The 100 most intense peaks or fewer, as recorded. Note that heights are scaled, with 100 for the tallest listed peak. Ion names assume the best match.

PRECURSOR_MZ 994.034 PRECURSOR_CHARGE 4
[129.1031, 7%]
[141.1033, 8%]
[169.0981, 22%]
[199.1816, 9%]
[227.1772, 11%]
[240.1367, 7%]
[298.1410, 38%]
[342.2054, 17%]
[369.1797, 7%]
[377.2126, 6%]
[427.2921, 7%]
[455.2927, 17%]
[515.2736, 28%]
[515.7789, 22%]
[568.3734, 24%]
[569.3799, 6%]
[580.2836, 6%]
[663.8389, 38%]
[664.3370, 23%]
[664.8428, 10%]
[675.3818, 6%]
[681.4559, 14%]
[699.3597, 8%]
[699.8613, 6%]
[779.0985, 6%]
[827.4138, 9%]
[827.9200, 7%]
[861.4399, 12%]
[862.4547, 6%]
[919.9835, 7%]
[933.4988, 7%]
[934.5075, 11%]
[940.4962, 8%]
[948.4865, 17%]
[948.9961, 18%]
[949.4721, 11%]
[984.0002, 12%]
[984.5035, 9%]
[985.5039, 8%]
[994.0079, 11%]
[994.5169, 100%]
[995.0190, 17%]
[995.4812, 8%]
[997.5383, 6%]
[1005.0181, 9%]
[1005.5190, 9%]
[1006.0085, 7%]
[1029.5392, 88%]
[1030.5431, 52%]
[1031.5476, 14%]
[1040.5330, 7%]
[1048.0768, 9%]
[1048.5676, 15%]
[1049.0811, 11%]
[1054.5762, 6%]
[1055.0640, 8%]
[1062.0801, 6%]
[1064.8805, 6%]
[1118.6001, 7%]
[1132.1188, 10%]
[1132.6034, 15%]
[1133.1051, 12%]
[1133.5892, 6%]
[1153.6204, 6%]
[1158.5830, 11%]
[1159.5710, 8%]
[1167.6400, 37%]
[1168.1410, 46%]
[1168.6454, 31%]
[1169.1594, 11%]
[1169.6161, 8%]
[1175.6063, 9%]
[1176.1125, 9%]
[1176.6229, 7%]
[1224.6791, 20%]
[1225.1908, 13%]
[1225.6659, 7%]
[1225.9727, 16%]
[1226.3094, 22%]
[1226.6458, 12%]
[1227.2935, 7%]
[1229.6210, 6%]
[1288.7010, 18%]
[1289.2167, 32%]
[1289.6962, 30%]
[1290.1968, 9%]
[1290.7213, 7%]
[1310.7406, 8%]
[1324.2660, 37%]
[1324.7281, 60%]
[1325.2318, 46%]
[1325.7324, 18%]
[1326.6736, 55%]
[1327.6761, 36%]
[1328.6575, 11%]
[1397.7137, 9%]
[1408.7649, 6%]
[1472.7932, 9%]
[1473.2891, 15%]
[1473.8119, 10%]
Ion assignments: 377.21 is y3+, 675.38 is y6+, 861.44 is y8+, 1029.54 is y10+, 515.27 is y10++, 1158.58 is y11+, 1229.62 is y12+, 1326.67 is y13+, 663.84 is y13++, 1397.71 is y14+, 699.36 is y14++, 227.18 is b2+, 342.21 is b3+, 455.29 is b4+, 568.37 is b5+, 681.46 is b6+, 1048.08 is b19++, 1132.12 is b21++, 1167.64 is b22++, 1288.70 is b24++, 1472.79 is b28++, 199.18 is a2+, 427.29 is a4+, 141.10 is internal PA-CO, 169.10 is internal PA, 240.14 is internal PAA, 298.14 is internal EAP, 369.18 is internal EAPA, 515.78 is y10++ iso1, 569.38 is b5+ iso1, 664.34 is y13++ iso1, 664.84 is y13++ iso2, 699.86 is y14++ iso1, 1030.54 is y10+ iso1, 1031.55 is y10+ iso2, 1168.14 is b22++ iso1, 1168.65 is b22++ iso2, 1327.68 is y13+ iso1, 1473.29 is b28++ iso1
Proposed sequence: LLDLLLPESQRPSHGPIPMPAAIEAPAEPAGEQGLTTR (0.90)
Molecular formula: C175H286N48O55S
Monoisotopic mass: 3972.0779 Da
Intensity explained: 48%
Backbone bonds with an ion: 16 of 37
Protein: ATP-dependent protease ATPase subunit HslU (hslU, A0A4P6HGV7)
Order not shown by the fragments: P7-M19, P20-A21, I23-E24, P29-A30, G31-E32, Q33-L35, T36-R38

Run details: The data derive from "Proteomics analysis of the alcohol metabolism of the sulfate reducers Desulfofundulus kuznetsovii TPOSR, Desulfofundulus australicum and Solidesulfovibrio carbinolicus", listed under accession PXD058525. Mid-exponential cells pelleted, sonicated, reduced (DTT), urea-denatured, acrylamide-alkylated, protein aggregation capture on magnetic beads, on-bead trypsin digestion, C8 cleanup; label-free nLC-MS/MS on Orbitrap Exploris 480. Proteolytic enzyme: trypsin. Spectra were recorded on Orbitrap Exploris 480 using HCD fragmentation.